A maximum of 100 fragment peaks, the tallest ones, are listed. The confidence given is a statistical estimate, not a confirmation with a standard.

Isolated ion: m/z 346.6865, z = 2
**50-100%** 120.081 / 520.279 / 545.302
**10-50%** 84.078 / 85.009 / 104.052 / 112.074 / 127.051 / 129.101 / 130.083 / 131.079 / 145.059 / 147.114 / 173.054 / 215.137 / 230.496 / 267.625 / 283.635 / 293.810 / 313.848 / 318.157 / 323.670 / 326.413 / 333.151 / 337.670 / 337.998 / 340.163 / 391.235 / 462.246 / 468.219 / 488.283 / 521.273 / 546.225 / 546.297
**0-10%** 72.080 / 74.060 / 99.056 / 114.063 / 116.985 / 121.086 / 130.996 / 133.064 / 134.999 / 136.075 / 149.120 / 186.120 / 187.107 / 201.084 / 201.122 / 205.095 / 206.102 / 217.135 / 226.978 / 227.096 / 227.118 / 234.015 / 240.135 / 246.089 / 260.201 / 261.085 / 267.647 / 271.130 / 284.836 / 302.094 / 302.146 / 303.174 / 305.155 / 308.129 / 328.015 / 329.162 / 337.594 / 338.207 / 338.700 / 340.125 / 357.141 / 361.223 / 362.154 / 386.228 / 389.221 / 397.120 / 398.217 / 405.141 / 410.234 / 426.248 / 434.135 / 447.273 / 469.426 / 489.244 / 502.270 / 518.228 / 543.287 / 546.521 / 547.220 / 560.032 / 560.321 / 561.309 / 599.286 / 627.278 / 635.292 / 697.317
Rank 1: FGGAGVGK - 0.90
Modifications: none
Formula: C31H49N9O9
Calculated mass: 691.3653 Da
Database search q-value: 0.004
Observed mass: 691.358 Da
Order not shown by the fragments: G3-A4, G5-V6
Ions assigned: 147.114 = y1; 488.283 = y6; 545.302 = y7; 205.095 = b2; 333.151 = b4; 489.244 = b6; 129.101 = y1-H2O; 187.107 = y2-NH3; 72.080 = V immonium; 120.081 = F immonium; 121.086 = F immonium isotope

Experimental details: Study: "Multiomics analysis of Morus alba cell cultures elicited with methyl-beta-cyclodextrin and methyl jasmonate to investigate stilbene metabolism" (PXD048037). Species: Morus alba. Experimental condition: material: suspension culture cells; extract: total protein, phenol extraction, tryptic digest. Proteins were cut into peptides with trypsin. Acquisition: CID on 6550 iFunnel Q-TOF LC/MS.